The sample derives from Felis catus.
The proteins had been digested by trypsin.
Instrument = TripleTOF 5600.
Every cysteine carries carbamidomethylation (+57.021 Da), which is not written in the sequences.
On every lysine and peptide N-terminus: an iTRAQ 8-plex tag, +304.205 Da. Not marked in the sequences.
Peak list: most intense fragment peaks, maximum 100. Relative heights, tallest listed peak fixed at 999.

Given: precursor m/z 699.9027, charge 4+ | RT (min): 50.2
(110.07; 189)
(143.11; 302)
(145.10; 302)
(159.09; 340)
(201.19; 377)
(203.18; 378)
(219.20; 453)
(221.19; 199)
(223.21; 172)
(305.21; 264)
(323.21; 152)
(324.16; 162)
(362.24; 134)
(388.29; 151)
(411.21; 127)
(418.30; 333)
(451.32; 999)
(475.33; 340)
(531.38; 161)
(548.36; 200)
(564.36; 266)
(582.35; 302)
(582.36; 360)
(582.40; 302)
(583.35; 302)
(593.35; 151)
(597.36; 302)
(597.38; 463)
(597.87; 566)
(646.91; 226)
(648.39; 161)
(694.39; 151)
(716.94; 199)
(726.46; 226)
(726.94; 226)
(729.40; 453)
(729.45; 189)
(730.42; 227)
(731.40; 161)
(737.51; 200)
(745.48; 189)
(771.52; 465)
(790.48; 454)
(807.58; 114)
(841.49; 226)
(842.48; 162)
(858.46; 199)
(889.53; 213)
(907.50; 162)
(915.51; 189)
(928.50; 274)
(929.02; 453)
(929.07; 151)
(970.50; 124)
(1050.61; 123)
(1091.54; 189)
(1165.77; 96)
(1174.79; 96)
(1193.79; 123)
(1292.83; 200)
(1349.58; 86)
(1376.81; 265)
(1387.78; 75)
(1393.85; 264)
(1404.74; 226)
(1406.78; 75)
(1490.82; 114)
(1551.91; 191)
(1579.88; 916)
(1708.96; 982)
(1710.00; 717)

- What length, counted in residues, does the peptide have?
  It has 16 residues.

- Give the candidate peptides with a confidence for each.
  #1 KVLEDVTGEEFVLFMK, 99%

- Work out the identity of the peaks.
  451.32 (y1); 582.36 (y2); 737.51 (b1); 475.33 (b3 2+); 597.38 (b5 2+); 1292.83 (b6); 646.91 (b6 2+); 1393.85 (b7); 1708.96 (b10); 928.50 (b11 2+); 1376.81 (b7-NH3); 716.94 (b8-H2O 2+)

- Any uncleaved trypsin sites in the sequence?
  Number missed: 1, directly after K1.

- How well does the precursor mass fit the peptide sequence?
  The calculated m/z equals 699.9051; accordingly, the error equals -3.4 ppm.